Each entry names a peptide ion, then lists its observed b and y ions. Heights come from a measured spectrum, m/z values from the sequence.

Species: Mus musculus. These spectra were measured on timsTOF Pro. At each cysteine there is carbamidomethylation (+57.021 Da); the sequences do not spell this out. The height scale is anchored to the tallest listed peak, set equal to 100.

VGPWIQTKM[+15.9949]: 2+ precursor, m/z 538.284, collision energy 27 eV
395.196	45	y3
440.229	100	b4
523.254	59	y4
553.313	33	b5
636.339	29	y5
782.420	39	b7
822.418	37	y6
919.471	37	y7
976.492	28	y8

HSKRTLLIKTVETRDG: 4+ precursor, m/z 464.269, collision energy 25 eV
338.667	18	y6++
347.167	9	y3
362.217	11	b6++
389.190	19	y7++
418.759	24	b7++
448.215	49	y4
453.238	18	y8++
475.301	64	b8++
509.294	12	b4
509.780	12	y9++
539.348	18	b9++
566.322	24	y10++
577.258	100	y5
589.872	16	b10++
610.342	9	b5
622.864	11	y11++
673.388	10	y12++
676.326	46	y6
723.426	12	b6
751.438	10	y13++
754.451	7	b13++
777.374	33	y7
836.510	20	b7
905.469	12	y8
949.594	19	b8
1018.553	10	y9

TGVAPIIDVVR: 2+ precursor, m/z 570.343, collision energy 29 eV
329.182	48	b4
373.256	35	y3
601.367	59	y5
714.451	33	y6
811.504	100	y7
882.541	39	y8
981.609	46	y9

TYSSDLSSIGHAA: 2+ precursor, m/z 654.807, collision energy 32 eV
298.151	33	y3
352.150	66	b3
355.172	54	y4
468.257	37	y5
554.209	25	b5
555.289	39	y6
642.321	69	y7
667.293	64	b6
754.325	27	b7
755.405	63	y8
841.357	20	b8
870.432	89	y9
954.441	50	b9
957.464	100	y10
1011.463	54	b10
1044.496	75	y11

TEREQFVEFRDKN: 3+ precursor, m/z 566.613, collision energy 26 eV
322.654	43	b5++
396.188	66	b6++
445.722	48	b7++
516.241	39	b4
532.284	30	y4
583.777	55	b9++
591.799	45	y9++
644.300	6	b5
679.352	62	y5
719.341	30	b11++
783.389	40	b12++
791.368	74	b6
798.892	53	y12++
808.395	100	y6
890.437	24	b7
907.463	27	y7
1019.479	46	b8
1054.532	22	y8

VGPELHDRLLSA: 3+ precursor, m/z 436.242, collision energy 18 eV
383.193	19	b4
406.225	13	y7++
462.767	16	y8++
509.277	5	b9++
527.288	23	y9++
565.819	16	b10++
575.814	34	y10++
604.325	100	y11++
609.336	23	b11++
674.383	18	y6
811.442	5	y7
924.526	7	y8
1053.569	21	y9

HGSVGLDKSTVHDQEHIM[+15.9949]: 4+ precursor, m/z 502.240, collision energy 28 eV
381.188	10	b4
416.196	56	y3
438.210	94	b5
441.227	59	b9++
463.195	76	y7++
491.751	94	b10++
512.729	66	y8++
541.285	100	b11++
545.239	67	y4
551.294	56	b6
563.253	100	y9++
606.769	60	y10++
609.815	55	b12++
666.321	59	b7
667.328	68	b13++
670.817	73	y11++
673.297	41	y5
728.330	59	y12++
731.358	48	b14++
788.324	53	y6
794.416	44	b8
795.879	48	b15++
864.408	38	b16++
925.383	40	y7
982.495	59	b10

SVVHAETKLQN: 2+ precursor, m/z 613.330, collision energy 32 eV
423.235	100	b4
494.272	94	b5
502.298	73	y4
603.346	52	y5
623.315	69	b6
724.362	77	b7
732.389	41	y6
803.426	42	y7
852.457	95	b8
940.485	83	y8

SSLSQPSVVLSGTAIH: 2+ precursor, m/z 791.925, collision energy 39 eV
340.198	44	y3
375.187	98	b4
503.246	80	b5
585.299	61	y6
600.299	62	b6
698.383	59	y7
797.452	100	y8
896.520	49	y9
983.552	82	y10
1080.605	96	y11